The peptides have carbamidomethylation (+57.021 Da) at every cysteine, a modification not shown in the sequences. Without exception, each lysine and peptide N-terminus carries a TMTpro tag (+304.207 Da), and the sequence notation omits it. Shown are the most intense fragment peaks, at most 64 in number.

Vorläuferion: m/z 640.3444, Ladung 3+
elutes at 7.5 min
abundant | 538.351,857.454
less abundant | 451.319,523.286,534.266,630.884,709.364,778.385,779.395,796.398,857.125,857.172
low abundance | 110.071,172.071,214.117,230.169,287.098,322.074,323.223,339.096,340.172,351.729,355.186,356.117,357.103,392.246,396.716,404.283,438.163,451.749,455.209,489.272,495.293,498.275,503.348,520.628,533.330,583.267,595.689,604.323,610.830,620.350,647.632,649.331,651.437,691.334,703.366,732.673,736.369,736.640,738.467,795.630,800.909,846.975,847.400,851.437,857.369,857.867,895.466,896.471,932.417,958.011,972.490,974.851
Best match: SMWSVNGDSISK
Confidence in the match: 99%
Runners-up: none
Mods: only the fixed ones
Elemental formula: C71[13C]14H137N17[15N]4O26S
Calculated monoisotopic mass: 1918.0115 Da
Mass error: -0.1 ppm
Backbone bonds with an ion: 9 of 11
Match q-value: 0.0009
From protein: Synaptojanin-1 (SYNJ1, O43426)
Location: 427-438
Neutral mass: 1918.011 Da
Matched peaks:
m/z 538.351: y(2)
m/z 796.398: b(4)
m/z 709.364: b(3)
m/z 523.286: b(2)
m/z 778.385: b(4)-H2O
m/z 451.319: y(1)
m/z 392.246: b(1)
m/z 896.471: b(5) M+1
m/z 895.466: b(5)
m/z 651.437: y(3)
m/z 495.293: a(2)
m/z 287.098: int. NGD
m/z 738.467: y(4)

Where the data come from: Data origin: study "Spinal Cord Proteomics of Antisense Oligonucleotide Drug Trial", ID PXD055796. The sample comes from Homo sapiens. Sample conditions: run type: fraction series; material: spinal cord tissue; extract: high-pH reversed-phase peptide fraction; fraction: 05. Protein cleavage by trypsin. Mass spectrometer: Orbitrap Astral. Fragmentation method: HCD.